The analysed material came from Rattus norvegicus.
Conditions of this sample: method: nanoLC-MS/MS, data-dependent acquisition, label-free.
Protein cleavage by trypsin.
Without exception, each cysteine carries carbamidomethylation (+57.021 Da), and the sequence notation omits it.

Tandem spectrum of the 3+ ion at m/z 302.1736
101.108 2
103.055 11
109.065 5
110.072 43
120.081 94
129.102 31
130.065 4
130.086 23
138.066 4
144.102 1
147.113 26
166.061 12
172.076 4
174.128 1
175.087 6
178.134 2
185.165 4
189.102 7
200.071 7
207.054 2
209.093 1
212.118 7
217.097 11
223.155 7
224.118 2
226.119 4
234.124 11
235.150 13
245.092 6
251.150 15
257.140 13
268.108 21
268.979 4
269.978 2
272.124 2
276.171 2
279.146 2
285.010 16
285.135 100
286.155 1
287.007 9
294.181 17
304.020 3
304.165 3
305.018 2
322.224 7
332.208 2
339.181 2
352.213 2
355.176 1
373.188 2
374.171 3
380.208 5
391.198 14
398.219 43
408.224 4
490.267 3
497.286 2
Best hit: FHLVNFK, 98%
Mods: none; Formula: C45H65N11O9; Monoisotopic mass: 903.4967 Da; Mass error: +2.5 ppm; Bond coverage: 5 of 6; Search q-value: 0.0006; Termini: one end was not made by the enzyme
Fragment assignments:
101.108 K immonium
110.072 H immonium
120.081 F immonium
129.102 y1-H2O
130.086 y1-NH3
147.113 y1
223.155 int(HL-CO)
251.150 int(HL)
257.140 a2
276.171 y2-H2O
285.135 b2
294.181 y2
380.208 b3-H2O
391.198 y3-NH3
398.219 b3
408.224 y3
490.267 y4-NH3
497.286 b4